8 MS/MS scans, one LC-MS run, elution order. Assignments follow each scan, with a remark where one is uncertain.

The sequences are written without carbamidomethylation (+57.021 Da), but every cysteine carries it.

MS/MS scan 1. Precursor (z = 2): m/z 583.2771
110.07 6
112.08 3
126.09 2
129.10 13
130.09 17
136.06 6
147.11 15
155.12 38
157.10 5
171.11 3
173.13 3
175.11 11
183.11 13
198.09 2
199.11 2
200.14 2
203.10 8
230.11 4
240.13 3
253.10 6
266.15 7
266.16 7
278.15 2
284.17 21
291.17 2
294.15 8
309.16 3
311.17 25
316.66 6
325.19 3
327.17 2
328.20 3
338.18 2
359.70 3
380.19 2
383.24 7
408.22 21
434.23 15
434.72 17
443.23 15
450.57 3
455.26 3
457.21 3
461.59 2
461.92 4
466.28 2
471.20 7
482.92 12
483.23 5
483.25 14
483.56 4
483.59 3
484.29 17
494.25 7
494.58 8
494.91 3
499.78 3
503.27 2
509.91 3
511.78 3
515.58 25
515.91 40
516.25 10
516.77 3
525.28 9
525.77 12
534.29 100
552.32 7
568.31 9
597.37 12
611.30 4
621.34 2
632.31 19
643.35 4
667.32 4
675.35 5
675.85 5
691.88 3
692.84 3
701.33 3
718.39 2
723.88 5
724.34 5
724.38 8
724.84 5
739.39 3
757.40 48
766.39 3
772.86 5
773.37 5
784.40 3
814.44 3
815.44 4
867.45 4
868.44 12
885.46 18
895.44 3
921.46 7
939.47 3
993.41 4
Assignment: S[Phospho]IQCLTVHK (confidence 0.99)
Chemical formula: C46H81N14O17PS
Bonds covered: 8 of 8
Protein match: WD repeat-containing protein 1 (WDR1, O75083)
Peak identities:
| m/z | ion |
|---|---|
| 534.29 | p-98^2+ |
| 757.40 | y6 |
| 311.17 | b3-98 |
| 284.17 | y2 |
| 885.46 | y7 |
| 130.09 | y1-17 |
| 434.72 | y7-17^2+ |
| 484.29 | y4 |
| 443.23 | y7^2+ |
| 434.23 | y7-18^2+ |
| 147.11 | y1 |
| 129.10 | y1-18 |
| 183.11 | b2-98 |
| 868.44 | y7-17 |
| 597.37 | y5 |
| 383.24 | y3 |
| 266.16 | y2-18 |
| 921.46 | b8-98 |
| 471.20 | b4-98 |
| 253.10 | a2 |
| 110.07 | immonium H |
| 867.45 | y7-18 |
| 739.39 | y6-18 |
| 784.40 | b7-98 |
| 499.78 | y8^2+ |
| 466.28 | y4-18 |
| 338.18 | int(TVH) |

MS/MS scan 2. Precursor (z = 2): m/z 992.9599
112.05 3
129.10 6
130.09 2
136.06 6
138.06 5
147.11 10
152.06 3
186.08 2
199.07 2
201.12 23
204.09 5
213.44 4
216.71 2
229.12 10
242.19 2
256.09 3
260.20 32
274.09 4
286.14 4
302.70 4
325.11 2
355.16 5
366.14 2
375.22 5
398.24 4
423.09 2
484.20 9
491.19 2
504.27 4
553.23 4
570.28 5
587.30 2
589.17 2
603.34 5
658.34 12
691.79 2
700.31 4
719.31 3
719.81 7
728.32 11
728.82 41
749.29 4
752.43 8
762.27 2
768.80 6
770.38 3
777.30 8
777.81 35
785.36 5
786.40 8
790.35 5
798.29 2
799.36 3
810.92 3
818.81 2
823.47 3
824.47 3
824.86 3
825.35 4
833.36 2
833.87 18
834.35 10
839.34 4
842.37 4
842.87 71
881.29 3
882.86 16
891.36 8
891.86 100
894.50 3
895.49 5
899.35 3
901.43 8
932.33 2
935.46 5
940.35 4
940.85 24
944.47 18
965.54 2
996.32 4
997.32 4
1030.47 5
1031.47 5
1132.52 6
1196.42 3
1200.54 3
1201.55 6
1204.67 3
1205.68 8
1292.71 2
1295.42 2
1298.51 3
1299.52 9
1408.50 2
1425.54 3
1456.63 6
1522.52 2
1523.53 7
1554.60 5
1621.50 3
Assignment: [Gln->pyro-Glu]-QSS[Phospho]GPSSSPAAAAAPEKPGPK (confidence 0.65); [Gln->pyro-Glu]-QSSGPSSS[Phospho]PAAAAAPEKPGPK (confidence 0.10); [Gln->pyro-Glu]-QS[Phospho]SGPSSSPAAAAAPEKPGPK (confidence 0.10); [Gln->pyro-Glu]-QSSGPS[Phospho]SSPAAAAAPEKPGPK (confidence 0.10)
The peaks do not settle the modification site.
Protein match: CAP-Gly domain-containing linker protein 2 (CLIP2, Q9UDT6)
Peak identities (top candidate):
| m/z | ion |
|---|---|
| 147.11 | y1 |
| 834.35 | b18-17^2+ |
| 752.43 | y7 |
| 129.10 | y1-18 |
| 398.24 | y4 |
| 1204.67 | y13 |
| 894.50 | y9 |
| 824.47 | y8 M+1 |
| 823.47 | y8 |
| 130.09 | y1-17 |
| 965.54 | y10 |
| 199.07 | b2 |
| 423.09 | b4 |
| 589.17 | b6-18 |
| 325.11 | b4-98 |

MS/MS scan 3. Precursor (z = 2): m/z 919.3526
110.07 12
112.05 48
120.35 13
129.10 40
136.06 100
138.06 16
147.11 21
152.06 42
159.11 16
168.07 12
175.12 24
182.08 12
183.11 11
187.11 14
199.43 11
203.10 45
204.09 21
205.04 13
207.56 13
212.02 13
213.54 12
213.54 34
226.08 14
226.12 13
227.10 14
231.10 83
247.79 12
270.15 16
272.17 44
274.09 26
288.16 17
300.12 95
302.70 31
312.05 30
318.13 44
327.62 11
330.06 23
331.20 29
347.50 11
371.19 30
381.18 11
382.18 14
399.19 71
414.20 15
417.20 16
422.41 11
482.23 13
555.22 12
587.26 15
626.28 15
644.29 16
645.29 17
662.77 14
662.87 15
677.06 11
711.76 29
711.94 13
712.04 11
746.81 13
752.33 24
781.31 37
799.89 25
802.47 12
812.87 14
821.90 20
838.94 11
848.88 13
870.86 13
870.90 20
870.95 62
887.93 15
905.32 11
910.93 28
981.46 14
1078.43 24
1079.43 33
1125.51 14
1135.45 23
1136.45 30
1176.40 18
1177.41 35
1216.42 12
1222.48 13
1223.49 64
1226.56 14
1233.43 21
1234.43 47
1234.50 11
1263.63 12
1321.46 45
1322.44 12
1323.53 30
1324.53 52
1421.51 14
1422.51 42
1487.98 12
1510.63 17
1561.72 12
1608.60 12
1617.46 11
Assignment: TESVTSGPMS[Phospho]PEGS[Phospho]PSK (confidence 0.98)
Chemical formula: C68H114N18O35P2S
Bonds covered: 9 of 16
Protein match: Beta-adducin (ADD2, P35612)
Peak identities:
| m/z | ion |
|---|---|
| 300.12 | b3-18 |
| 231.10 | b2 |
| 399.19 | b4-18 |
| 203.10 | a2 |
| 318.13 | b3 |
| 129.10 | y1-18 |
| 781.31 | y7 |
| 1136.45 | y11-98 M+1 |
| 1323.53 | y13-98 |
| 331.20 | y3 |
| 1078.43 | y10-98 |
| 1135.45 | y11-98 |
| 1233.43 | y11 |
| 147.11 | y1 |
| 1176.40 | y10 |
| 288.16 | int(SVT) |
| 644.29 | b7-18 |
| 417.20 | b4 |
| 270.15 | int(SVT-18) |
| 587.26 | b6-18 |
| 1421.51 | y13 |
| 1222.48 | y12-98 |
| 555.22 | y5 |

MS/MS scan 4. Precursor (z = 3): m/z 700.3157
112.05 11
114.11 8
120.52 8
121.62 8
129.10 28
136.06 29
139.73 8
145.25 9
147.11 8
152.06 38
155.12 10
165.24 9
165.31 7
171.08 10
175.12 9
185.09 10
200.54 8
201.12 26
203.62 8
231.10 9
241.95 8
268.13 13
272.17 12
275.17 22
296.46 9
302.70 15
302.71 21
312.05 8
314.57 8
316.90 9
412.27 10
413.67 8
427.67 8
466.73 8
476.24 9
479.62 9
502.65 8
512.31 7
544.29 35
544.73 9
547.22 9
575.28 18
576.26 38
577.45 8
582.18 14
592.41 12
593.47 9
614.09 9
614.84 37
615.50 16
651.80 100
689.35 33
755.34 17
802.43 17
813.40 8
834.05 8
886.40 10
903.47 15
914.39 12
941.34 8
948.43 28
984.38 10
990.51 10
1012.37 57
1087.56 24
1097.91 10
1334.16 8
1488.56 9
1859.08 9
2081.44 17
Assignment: S[Phospho]TDRSQEGAPSTLLADDQK (confidence 0.65); ST[Phospho]DRSQEGAPSTLLADDQK (confidence 0.20); STDRS[Phospho]QEGAPSTLLADDQK (confidence 0.15)
The peaks do not settle the modification site.
Protein match: Tau-tubulin kinase 1 (TTBK1, Q5TCY1)
Peak identities (top candidate):
| m/z | ion |
|---|---|
| 1012.37 | b9 |
| 576.26 | y5 |
| 544.29 | y10^2+ |
| 689.35 | y6 |
| 129.10 | y1-18 |
| 1087.56 | y10 |
| 275.17 | y2 |
| 802.43 | y7 |
| 903.47 | y8 |
| 914.39 | b9-98 |
| 990.51 | y9 |
| 171.08 | b2-98 |
| 984.38 | a9 |
| 941.34 | b8 |
| 147.11 | y1 |
| 512.31 | int(PSTLL) |

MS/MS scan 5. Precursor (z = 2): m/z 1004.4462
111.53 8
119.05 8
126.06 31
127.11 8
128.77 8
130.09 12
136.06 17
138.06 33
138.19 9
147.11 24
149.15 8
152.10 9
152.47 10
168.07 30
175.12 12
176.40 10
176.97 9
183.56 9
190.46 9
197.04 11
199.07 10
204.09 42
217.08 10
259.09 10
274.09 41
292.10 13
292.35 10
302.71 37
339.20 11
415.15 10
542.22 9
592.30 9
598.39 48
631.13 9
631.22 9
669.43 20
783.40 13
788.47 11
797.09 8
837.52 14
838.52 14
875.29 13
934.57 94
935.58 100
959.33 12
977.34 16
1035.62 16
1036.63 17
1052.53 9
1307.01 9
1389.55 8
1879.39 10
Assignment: ESESES[Phospho]DETPPAAPQLIK (confidence 0.45); ESES[Phospho]ESDETPPAAPQLIK (confidence 0.40)
The peaks do not settle the modification site.
Protein match: H/ACA ribonucleoprotein complex subunit DKC1 (DKC1, O60832)
Peak identities (top candidate):
| m/z | ion |
|---|---|
| 935.58 | y9 M+1 |
| 934.57 | y9 |
| 598.39 | y5 |
| 147.11 | y1 |
| 669.43 | y6 |
| 1036.63 | y10 M+1 |
| 1035.62 | y10 |
| 838.52 | y8 M+1 |
| 837.52 | y8 |
| 875.29 | b8-98 |
| 130.09 | y1-17 |
| 339.20 | int(PQL) |
| 217.08 | b2 |
| 415.15 | b4-18 |
| 199.07 | b2-18 |
| 631.22 | b6-98 |

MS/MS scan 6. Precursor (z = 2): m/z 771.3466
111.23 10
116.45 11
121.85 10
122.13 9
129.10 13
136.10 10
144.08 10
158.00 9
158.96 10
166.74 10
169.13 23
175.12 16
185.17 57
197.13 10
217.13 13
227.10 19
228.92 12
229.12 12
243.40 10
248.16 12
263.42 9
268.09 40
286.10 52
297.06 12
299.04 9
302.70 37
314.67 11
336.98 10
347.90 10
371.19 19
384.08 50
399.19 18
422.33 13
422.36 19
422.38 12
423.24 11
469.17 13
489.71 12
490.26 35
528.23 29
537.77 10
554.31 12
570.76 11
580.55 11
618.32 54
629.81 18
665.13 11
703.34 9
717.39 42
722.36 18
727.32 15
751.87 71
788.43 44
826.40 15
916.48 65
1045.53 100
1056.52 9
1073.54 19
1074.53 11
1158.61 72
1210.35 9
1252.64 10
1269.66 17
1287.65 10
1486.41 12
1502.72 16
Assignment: S[Phospho]SEIEQAVQSLDR (confidence 0.70); SS[Phospho]EIEQAVQSLDR (confidence 0.30)
The peaks do not settle the modification site.
Protein match: Actin-related protein 2/3 complex subunit 5-like protein (ARPC5L, Q9BPX5)
Peak identities (top candidate):
| m/z | ion |
|---|---|
| 1045.53 | y9 |
| 1158.61 | y10 |
| 916.48 | y8 |
| 618.32 | y5 |
| 286.10 | b3-98 |
| 384.08 | b3 |
| 788.43 | y7 |
| 717.39 | y6 |
| 490.26 | y4 |
| 528.23 | b5-98 |
| 371.19 | int(IEQ) |
| 722.36 | p-98^2+ |
| 399.19 | b4-98 |
| 1269.66 | y11-18 |
| 175.12 | y1 |
| 826.40 | b8-98 |
| 727.32 | b7-98 |
| 229.12 | int(LD) |
| 1287.65 | y11 |

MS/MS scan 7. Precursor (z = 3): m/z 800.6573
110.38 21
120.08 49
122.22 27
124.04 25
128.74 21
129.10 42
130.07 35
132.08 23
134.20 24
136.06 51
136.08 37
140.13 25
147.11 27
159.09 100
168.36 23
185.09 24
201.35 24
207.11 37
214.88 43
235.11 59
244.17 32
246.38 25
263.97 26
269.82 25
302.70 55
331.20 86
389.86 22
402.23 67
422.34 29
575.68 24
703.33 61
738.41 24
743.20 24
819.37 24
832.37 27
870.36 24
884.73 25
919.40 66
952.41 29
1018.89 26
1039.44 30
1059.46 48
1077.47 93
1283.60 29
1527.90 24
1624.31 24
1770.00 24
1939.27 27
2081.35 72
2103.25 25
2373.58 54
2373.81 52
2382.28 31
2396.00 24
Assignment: SFFTDGS[Phospho]LDSWGTSEDADAPSK (confidence 0.55); SFFT[Phospho]DGSLDSWGTSEDADAPSK (confidence 0.25); SFFTDGSLDS[Phospho]WGTSEDADAPSK (confidence 0.05)
The peaks do not settle the modification site.
Protein match: Rho GTPase-activating protein 23 (ARHGAP23, Q9P227)
Peak identities (top candidate):
| m/z | ion |
|---|---|
| 159.09 | immonium W |
| 1077.47 | y11 |
| 331.20 | y3 |
| 402.23 | y4 |
| 919.40 | y9 |
| 703.33 | y7 |
| 235.11 | b2 |
| 120.08 | immonium F |
| 1059.46 | y11-18 |
| 129.10 | y1-18 |
| 207.11 | a2 |
| 1039.44 | b10-98 |
| 952.41 | b9-98 |
| 147.11 | y1 |
| 832.37 | y8 |

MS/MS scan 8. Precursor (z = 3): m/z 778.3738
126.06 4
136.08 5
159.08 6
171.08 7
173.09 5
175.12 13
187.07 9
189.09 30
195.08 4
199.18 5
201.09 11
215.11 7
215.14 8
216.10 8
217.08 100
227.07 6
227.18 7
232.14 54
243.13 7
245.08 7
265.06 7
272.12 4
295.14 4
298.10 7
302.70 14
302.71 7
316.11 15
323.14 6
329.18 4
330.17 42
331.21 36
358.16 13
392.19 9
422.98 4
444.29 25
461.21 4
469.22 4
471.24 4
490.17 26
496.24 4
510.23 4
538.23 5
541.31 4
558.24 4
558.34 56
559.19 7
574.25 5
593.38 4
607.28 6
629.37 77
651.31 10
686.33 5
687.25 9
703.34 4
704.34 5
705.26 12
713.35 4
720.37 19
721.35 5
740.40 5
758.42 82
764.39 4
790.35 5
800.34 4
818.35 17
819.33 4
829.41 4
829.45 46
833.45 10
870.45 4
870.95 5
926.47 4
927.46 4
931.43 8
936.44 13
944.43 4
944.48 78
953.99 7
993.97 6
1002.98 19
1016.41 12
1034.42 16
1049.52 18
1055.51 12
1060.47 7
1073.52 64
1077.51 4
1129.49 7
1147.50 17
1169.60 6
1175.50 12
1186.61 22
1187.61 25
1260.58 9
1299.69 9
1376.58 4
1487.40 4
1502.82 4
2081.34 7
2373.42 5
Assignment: SEIPS[Phospho]PQSQLLEDAEANLVGR (confidence 0.99)
Chemical formula: C95H158N27O39P
Bonds covered: 16 of 20
Protein match: Neurabin-1 (PPP1R9A, Q9ULJ8)
Peak identities:
| m/z | ion |
|---|---|
| 217.08 | b2 |
| 758.42 | y7 |
| 944.48 | y9 |
| 629.37 | y6 |
| 1073.52 | y10 |
| 558.34 | y5 |
| 232.14 | y2 |
| 829.45 | y8 |
| 330.17 | b3 |
| 331.21 | y3 |
| 189.09 | a2 |
| 490.17 | int(PS[Phospho]PQ) |
| 1187.61 | y11 M+1 |
| 444.29 | y4 |
| 1186.61 | y11 |
| 1049.52 | b10-98 |
| 1147.50 | b10 |
| 1034.42 | b9 |
| 316.11 | int(EDA) |
| 175.12 | y1 |
| 358.16 | int(LED) |
| 936.44 | b9-98 |
| 1016.41 | b9-18 |
| 1055.51 | y10-18 |
| 705.26 | int(PS[Phospho]PQSQ) |
| 201.09 | int(AE) |
| 187.07 | int(DA) |
| 1299.69 | y12 |
| 1260.58 | b11 |
| 216.10 | int(QS) |
| 215.14 | int(EI-28) |
| 245.08 | int(ED) |
| 265.06 | int(PS[Phospho]) |
| 243.13 | int(EI) |
| 1129.49 | b10-18 |
| 227.18 | int(LL) |
| 215.11 | y2-17 |
| 298.10 | int(EDA-18) |
| 159.08 | int(DA-28) |
| 993.97 | y18-17^2+ |
| 227.07 | int(ED-18) |
| 870.95 | y16^2+ M+1 |
| 173.09 | int(AE-28) |
| 721.35 | b7-98 |
| 199.18 | int(LL-28) |
| 740.40 | y7-18 |
| 819.33 | b7 |
| 927.46 | y9-17 |
| 329.18 | int(SQL) |
| 926.47 | y9-18 |
| 496.24 | b5-98 |
| 272.12 | int(AEA) |
| 471.24 | int(LLED) |
| 541.31 | y5-17 |
| 870.45 | y16^2+ |

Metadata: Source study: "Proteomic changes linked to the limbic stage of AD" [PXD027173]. Organism(s): Homo sapiens. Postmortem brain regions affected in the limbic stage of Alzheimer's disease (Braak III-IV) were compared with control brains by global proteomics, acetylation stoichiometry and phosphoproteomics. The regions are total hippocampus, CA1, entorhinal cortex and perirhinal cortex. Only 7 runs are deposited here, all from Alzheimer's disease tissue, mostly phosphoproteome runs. Experimental condition: material: brain tissue, hippocampal formation; clinical group: Alzheimer's disease (Braak stage III-IV); extract: Fe(III)-IMAC phosphopeptide enrichment. The digesting enzyme was trypsin. Spectra were recorded on Q Exactive HF using HCD fragmentation.